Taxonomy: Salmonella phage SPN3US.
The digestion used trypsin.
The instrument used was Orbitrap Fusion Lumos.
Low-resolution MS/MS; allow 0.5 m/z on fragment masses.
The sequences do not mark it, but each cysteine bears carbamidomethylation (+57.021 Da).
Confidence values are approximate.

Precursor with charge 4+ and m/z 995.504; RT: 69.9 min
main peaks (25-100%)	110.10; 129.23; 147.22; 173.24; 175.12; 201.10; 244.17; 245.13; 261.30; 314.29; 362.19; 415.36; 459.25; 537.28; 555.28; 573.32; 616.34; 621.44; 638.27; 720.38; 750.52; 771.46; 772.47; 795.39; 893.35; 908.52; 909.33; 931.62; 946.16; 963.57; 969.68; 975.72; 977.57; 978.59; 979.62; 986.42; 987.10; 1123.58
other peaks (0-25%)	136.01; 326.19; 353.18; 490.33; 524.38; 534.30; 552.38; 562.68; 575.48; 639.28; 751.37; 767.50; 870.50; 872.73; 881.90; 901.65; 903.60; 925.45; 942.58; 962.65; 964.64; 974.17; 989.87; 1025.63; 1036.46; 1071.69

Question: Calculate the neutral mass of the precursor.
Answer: 3977.987 Da, from (m/z − 1.00728) × 4.

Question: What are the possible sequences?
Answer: TVLTHSGVLYVTDDGKHIIQGPM(ox)YDVSGAHPVNVTNK
Estimated probability: 99%

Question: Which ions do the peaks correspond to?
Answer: y(7) at 771.46, b(2) at 201.10, y(8) or b(9) at 908.52, imm. H at 110.10, a(2) at 173.24, y(3) at 362.19, b(3) at 314.29, y(2) at 261.30, y(7) iso1 at 772.47, y(11) at 1123.58, y(9) at 979.62, b(8) at 795.39, y(2)-NH3 at 244.17, y(1) at 147.22, b(4) at 415.36, b(19) 2+ at 1025.63, y(10) at 1036.46, y(25) 3+ or b(17)-H2O 2+ at 903.60, b(5) at 552.38, y(5) at 575.48, a(8) at 767.50, b(5)-H2O at 534.30, y(17) 2+ at 901.65, imm. Y at 136.01, a(5) at 524.38, y(9) 2+ at 490.33, b(10) at 1071.69